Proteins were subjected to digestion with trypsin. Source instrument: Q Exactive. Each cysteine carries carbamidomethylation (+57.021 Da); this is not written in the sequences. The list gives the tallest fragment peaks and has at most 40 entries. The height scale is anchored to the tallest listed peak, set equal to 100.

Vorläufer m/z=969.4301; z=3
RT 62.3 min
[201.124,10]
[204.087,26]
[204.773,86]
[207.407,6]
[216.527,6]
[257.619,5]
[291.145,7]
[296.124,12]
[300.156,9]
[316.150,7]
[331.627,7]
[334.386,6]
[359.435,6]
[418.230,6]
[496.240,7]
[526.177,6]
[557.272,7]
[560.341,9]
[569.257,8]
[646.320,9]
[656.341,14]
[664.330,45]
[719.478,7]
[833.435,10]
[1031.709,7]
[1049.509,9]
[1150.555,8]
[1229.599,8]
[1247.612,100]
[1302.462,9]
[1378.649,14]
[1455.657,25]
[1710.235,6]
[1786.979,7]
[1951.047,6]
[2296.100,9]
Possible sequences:
1. SIDDGDEDGPDGELLMPTTDGSESPTKK (0.90)
Elemental formula: C118H188N30O53S
Monoisotopic mass: 2905.2659 Da
Share of listed intensity explained: 36%
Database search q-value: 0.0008
Observed mass: 2905.268 Da
Explained peaks: 1247.612 y12 | 1378.649 y13 | 833.435 y8 | 201.124 b2 | 1302.462 b13 | 1049.509 y10 | 560.341 y5 | 300.156 internal GEL | 1229.599 y12-H2O | 1150.555 y11 | 316.150 b3